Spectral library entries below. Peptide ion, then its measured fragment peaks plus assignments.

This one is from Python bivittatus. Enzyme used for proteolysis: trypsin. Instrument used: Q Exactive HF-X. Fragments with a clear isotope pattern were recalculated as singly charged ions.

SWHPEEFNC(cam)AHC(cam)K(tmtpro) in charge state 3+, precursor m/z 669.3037
{110.072, 100.0} immonium H,
{111.069, 1.3},
{115.051, 2.4},
{120.081, 2.4} immonium F,
{138.066, 3.8},
{156.077, 1.1},
{175.119, 1.2},
{187.087, 2.5},
{199.108, 4.0} int PE-CO,
{209.103, 1.4} int AH,
{222.103, 1.1},
{227.103, 6.3} int PE,
{230.170, 4.3},
{233.180, 1.1},
{235.119, 6.2} int HP,
{238.130, 3.2},
{246.124, 5.8} a2,
{246.156, 1.6},
{262.118, 1.5} int FN,
{264.109, 29.8},
{274.119, 1.7} b2,
{282.120, 5.9},
{298.097, 1.8} int HC(cam),
{305.215, 4.1} whole tag,
{307.120, 1.4},
{324.146, 1.8} int WH,
{346.151, 3.4},
{352.141, 1.6},
{356.146, 9.3} int PEE,
{367.188, 2.3},
{382.183, 1.1},
{388.289, 2.6},
{393.167, 11.5} b3-H2O,
{411.178, 23.0} b3,
{451.321, 13.9} y1,
{453.226, 1.0},
{475.220, 1.6},
{503.214, 3.2} int PEEF,
{590.285, 3.9},
{600.231, 1.6},
{611.351, 29.5} y2,
{617.256, 2.4} int PEEFN,
{647.369, 1.2},
{748.410, 24.4} y3,
{766.316, 1.3} b6,
{777.288, 1.1} int PEEFNC(cam),
{819.448, 7.4} y4,
{848.323, 1.6},
{913.389, 1.1} b7,
{957.390, 1.9},
{958.392, 2.6},
{979.478, 6.2} y5,
{985.385, 2.8},
{986.387, 4.0},
{1027.428, 2.0} b8,
{1082.465, 1.3},
{1093.520, 6.4} y6,
{1117.422, 1.2},
{1118.581, 5.3},
{1145.413, 2.3},
{1163.424, 1.5},
{1182.585, 1.6},
{1187.458, 1.4} b9,
{1212.505, 1.6},
{1240.590, 6.7} y7,
{1258.494, 1.0} b10,
{1274.703, 10.3},
{1340.547, 2.1},
{1351.618, 2.4} y8-H2O,
{1366.565, 1.2},
{1369.631, 7.1} y8,
{1420.577, 4.8},
{1437.600, 1.3},
{1438.604, 19.8},
{1480.663, 2.1} y9-H2O,
{1498.675, 6.0} y9,
{1509.647, 1.8},
{1557.655, 3.0},
{1575.662, 1.1},
{1578.705, 4.2} y10-NH3,
{1595.728, 36.3} y10,
{1715.777, 7.0},
{1732.786, 3.8} y11
Confidence: 99%

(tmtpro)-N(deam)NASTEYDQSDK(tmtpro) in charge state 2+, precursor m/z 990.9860
{173.150, 1.1},
{179.170, 1.6},
{230.170, 9.4},
{232.177, 2.3},
{233.180, 6.3},
{305.214, 10.0} whole tag,
{323.225, 4.9},
{348.257, 1.5},
{388.288, 4.3},
{419.238, 1.7},
{420.241, 56.1} b1,
{451.320, 27.3} y1,
{534.285, 6.8} b2,
{566.347, 6.7} y2,
{577.326, 1.9} a3,
{605.321, 4.9} b3,
{653.379, 10.5} y3,
{664.360, 1.0} a4,
{674.341, 1.1} b4-H2O,
{692.354, 4.3} b4,
{764.410, 5.1} y4-NH3,
{775.389, 1.5} b5-H2O,
{781.438, 16.6} y4,
{793.402, 3.2} b5,
{894.447, 1.3} a6,
{896.464, 8.1} y5,
{904.428, 1.3} b6-H2O,
{922.444, 8.4} b6,
{1057.513, 1.3} a7,
{1059.527, 9.3} y6,
{1085.506, 4.7} b7,
{1188.571, 4.1} y7,
{1200.534, 17.8} b8,
{1257.524, 1.3},
{1289.619, 4.0} y8,
{1328.592, 4.8} b9,
{1370.512, 1.5},
{1372.526, 1.7},
{1376.650, 4.9} y9,
{1400.591, 3.4},
{1405.608, 4.4},
{1415.620, 2.1} b10,
{1447.688, 3.5} y10,
{1513.628, 1.0} b11-NH3,
{1525.848, 2.4},
{1530.652, 10.3} b11,
{1543.719, 1.5} y11-H2O,
{1544.706, 2.9} y11-NH3,
{1548.664, 2.0},
{1561.730, 23.1} y11,
{1658.725, 1.3},
{1660.694, 1.0},
{1676.756, 5.4},
{1748.792, 1.8},
{1751.802, 2.9},
{1789.800, 1.5},
{1802.810, 5.9},
{1806.823, 9.7},
{1819.826, 26.9},
{1824.843, 39.4},
{1935.943, 2.0},
{1962.946, 12.5},
{1980.963, 100.0} prec
Confidence: 99%

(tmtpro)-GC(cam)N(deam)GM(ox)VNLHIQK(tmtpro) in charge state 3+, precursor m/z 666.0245
{110.072, 100.0} immonium H,
{175.119, 3.3},
{200.139, 2.1},
{214.118, 5.6} int VN,
{223.155, 17.0} int LH-CO,
{230.170, 13.0},
{232.177, 5.1},
{233.180, 9.7},
{234.123, 2.3},
{251.150, 17.6} int LH,
{276.217, 2.4},
{305.214, 13.6} whole tag,
{361.198, 3.9},
{362.235, 8.9} b1,
{365.193, 2.5} int NLH,
{388.288, 9.2},
{401.215, 5.3},
{442.772, 2.1},
{451.320, 48.7} y1,
{477.159, 2.1},
{494.271, 3.2} a2,
{522.266, 12.6} b2,
{540.277, 8.4},
{561.368, 8.1} y2-H2O,
{562.351, 24.4} y2-NH3,
{579.379, 81.7} y2,
{602.347, 5.4},
{604.321, 3.0},
{609.299, 3.9} a3,
{637.294, 37.1} b3,
{669.385, 4.7},
{672.394, 2.1},
{674.402, 2.1},
{692.463, 67.1} y3,
{694.314, 36.9} b4,
{702.447, 3.3},
{717.404, 2.3},
{731.347, 3.1},
{749.357, 3.0},
{777.352, 23.2} b5-CH4SO,
{822.409, 4.3},
{823.340, 3.9} b5-H2O,
{829.521, 55.5} y4,
{841.349, 38.6} b5,
{848.426, 6.1},
{876.419, 13.4} b6-CH4SO,
{877.955, 2.3},
{912.424, 3.4} a6,
{940.418, 3.8} b6,
{941.420, 7.4},
{942.604, 9.5} y5,
{990.463, 20.0} b7-CH4SO,
{996.617, 5.8},
{1009.442, 2.4},
{1054.461, 22.5} b7,
{1056.647, 6.3} y6,
{1075.553, 5.0},
{1080.472, 3.8},
{1103.547, 36.4} b8-CH4SO,
{1135.642, 6.9},
{1139.548, 4.9} a8,
{1139.652, 3.2},
{1167.544, 28.2} b8,
{1171.599, 5.0},
{1175.621, 11.7},
{1193.555, 2.5},
{1195.582, 6.6},
{1212.609, 10.0},
{1223.583, 2.1},
{1240.605, 19.2} b9-CH4SO,
{1258.597, 3.0},
{1260.584, 4.7},
{1267.713, 5.5},
{1267.795, 3.5},
{1276.606, 9.7},
{1287.583, 2.1} b9-NH3,
{1295.774, 12.7} y9-CH4SO,
{1305.605, 11.1},
{1331.741, 14.3},
{1331.825, 15.3},
{1353.691, 5.4} b10-CH4SO,
{1360.774, 4.7},
{1418.688, 2.2},
{1482.750, 5.6},
{1592.768, 2.9},
{1610.786, 9.3},
{1620.823, 2.4},
{1627.855, 3.4},
{1700.891, 3.0},
{1755.911, 6.7},
{1759.928, 3.0},
{1771.926, 35.4},
{1776.940, 15.1},
{1819.907, 3.8},
{1835.923, 7.1},
{1840.941, 4.9},
{1891.012, 2.5},
{1916.038, 4.7},
{1933.062, 33.9},
{1998.056, 5.8}
Confidence: 99%

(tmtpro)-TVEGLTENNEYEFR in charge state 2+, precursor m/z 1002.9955
{120.081, 1.2} immonium F,
{136.076, 1.2} immonium Y,
{158.092, 2.4} y1-NH3,
{175.119, 7.7} y1,
{190.097, 1.0},
{230.170, 6.6},
{232.177, 1.3},
{233.180, 2.4},
{305.161, 2.9} y2-NH3,
{305.214, 4.7} whole tag,
{322.187, 13.2} y2,
{362.236, 2.3},
{378.267, 2.0} a1,
{388.251, 1.1},
{406.262, 13.3} b1,
{451.230, 1.4} y3,
{451.320, 2.7},
{477.336, 1.7} a2,
{487.320, 1.5} b2-H2O,
{505.331, 6.6} b2,
{606.379, 1.2} a3,
{614.293, 8.1} y4,
{634.373, 9.0} b3,
{682.373, 1.2},
{691.394, 4.5} b4,
{743.337, 1.5} y5,
{776.484, 2.2} a5,
{804.479, 6.7} b5,
{840.353, 1.6} y6-NH3,
{857.379, 2.3} y6,
{905.527, 3.3} b6,
{954.396, 2.1} y7-NH3,
{971.422, 8.3} y7,
{1034.569, 3.4} b7,
{1100.463, 2.7} y8,
{1148.608, 1.5} b8,
{1201.512, 6.0} y9,
{1262.654, 2.5} b9,
{1314.597, 1.9} y10,
{1323.696, 1.1},
{1371.618, 15.1} y11,
{1374.673, 1.3} b10-NH3,
{1391.696, 4.6} b10,
{1398.908, 1.3},
{1500.660, 8.6} y12,
{1554.763, 1.2} b11,
{1599.729, 9.1} y13,
{1683.800, 2.5} b12,
{1700.777, 3.1},
{1772.811, 1.9},
{1775.818, 3.5},
{1804.836, 2.6},
{1826.822, 3.1},
{1831.842, 12.6},
{1843.846, 24.4},
{1844.079, 2.5},
{1848.861, 62.4},
{1849.087, 1.4},
{1874.850, 4.5},
{1960.954, 3.5},
{1986.964, 10.5},
{2004.982, 100.0} prec
Confidence: 99%